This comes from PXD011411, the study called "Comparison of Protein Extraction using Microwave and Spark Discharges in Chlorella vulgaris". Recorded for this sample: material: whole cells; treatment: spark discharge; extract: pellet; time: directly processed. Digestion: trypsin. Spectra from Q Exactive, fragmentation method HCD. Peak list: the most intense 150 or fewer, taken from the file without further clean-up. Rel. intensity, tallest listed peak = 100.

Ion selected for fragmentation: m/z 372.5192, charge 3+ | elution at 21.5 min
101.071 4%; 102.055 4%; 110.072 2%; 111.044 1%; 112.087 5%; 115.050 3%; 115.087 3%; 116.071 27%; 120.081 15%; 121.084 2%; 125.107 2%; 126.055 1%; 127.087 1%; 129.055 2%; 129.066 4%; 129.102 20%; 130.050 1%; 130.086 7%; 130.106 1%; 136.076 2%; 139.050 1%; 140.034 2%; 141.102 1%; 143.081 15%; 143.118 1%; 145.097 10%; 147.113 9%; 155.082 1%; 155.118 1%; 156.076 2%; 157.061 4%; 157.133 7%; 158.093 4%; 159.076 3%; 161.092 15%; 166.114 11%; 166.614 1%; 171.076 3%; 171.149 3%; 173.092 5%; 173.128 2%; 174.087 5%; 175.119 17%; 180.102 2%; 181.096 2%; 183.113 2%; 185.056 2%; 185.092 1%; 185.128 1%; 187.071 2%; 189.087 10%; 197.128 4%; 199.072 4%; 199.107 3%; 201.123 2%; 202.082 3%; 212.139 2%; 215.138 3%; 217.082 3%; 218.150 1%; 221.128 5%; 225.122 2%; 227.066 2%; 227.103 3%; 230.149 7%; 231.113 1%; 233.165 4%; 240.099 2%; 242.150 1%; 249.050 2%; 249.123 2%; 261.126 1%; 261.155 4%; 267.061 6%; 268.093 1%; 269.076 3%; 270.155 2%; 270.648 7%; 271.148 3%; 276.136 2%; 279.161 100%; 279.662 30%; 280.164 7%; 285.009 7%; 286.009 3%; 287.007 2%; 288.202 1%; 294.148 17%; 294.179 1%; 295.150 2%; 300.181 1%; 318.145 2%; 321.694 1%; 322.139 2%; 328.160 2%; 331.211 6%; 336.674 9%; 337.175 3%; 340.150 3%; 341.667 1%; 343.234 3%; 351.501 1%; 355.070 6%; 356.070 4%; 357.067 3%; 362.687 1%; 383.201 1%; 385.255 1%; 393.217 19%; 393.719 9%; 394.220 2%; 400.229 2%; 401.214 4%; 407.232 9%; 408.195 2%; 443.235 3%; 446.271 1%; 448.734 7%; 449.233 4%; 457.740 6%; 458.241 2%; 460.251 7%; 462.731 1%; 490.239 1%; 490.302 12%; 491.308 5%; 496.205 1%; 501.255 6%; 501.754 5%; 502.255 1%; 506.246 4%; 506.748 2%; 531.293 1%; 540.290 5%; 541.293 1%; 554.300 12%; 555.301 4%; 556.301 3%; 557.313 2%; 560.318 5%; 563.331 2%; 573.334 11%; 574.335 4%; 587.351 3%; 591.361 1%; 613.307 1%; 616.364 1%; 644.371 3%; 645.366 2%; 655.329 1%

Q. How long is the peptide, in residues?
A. 9 amino acid residues.

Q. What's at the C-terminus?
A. R, that is, arginine.

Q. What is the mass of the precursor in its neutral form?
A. Applying (m/z − 1.00728) × 3 yields 1114.536 Da.

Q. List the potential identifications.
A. NSELDPERR (99%)

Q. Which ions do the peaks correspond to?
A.
mz,ion
175.12,y1
166.11,y2++
557.31,y4
279.16,y4++
336.67,y5++
393.22,y6++
457.74,y7++
501.26,y8++
202.08,b2
158.09,y1-NH3
443.24,y3-NH3
540.29,y4-NH3
270.16,y4-H2O++
270.65,y4-NH3++
328.16,y5-NH3++
448.73,y7-H2O++
185.06,b2-NH3
174.09,a2
383.20,PER internal
102.06,Imm-E
112.09,Imm-R-NH3
166.61,y2++ isotope
271.15,y4-NH3++ isotope
279.66,y4++ isotope
280.16,y4++ 2nd isotope
337.18,y5++ isotope
393.72,y6++ isotope
394.22,y6++ 2nd isotope
449.23,y7-H2O++ isotope
458.24,y7++ isotope
501.75,y8++ isotope
502.26,y8++ 2nd isotope
541.29,y4-NH3 isotope
Further peaks fit a co-eluting peptide: TALEGVR [z=2] - b2 173.09, y3 331.21, y4 460.25, y5 573.33, y6 644.37